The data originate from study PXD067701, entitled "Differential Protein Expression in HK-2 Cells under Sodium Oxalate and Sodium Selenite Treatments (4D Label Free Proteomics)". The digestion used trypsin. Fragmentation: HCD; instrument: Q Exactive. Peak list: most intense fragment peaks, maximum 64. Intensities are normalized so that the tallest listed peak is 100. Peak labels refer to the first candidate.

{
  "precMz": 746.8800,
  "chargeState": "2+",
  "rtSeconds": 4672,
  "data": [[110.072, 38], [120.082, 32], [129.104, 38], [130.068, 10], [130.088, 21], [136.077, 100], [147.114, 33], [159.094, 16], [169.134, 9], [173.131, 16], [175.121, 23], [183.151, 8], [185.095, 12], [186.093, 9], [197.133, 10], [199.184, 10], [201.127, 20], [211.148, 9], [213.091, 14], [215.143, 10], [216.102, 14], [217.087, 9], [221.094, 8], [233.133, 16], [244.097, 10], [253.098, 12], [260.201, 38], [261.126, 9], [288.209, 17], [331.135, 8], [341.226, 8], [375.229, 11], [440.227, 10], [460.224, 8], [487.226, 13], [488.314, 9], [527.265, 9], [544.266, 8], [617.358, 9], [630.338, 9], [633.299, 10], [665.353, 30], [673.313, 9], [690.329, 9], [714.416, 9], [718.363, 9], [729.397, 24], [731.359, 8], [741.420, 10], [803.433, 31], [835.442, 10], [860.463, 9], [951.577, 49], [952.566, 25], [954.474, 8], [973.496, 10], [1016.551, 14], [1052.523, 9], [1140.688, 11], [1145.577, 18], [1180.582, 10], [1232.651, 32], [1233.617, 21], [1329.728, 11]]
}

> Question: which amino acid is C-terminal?
Lysine, i.e. K.

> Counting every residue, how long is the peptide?
A total of 12 residues.

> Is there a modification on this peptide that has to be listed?
Negative.

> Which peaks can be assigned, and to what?
y1 +K	147.114
y2 +L	260.201
y3 +D	375.229
y4 +L	488.314
y5 +E	617.358
y6 +W	803.433
y8 +NV	1016.551
y11(2+) +PSE	665.353
b2 +YP	261.126
y1-18	129.104
y1-17	130.088
a2	233.133
Imm-Y	136.077
Imm-W	159.094

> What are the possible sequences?
YPSENVWELDLK (confidence 99%)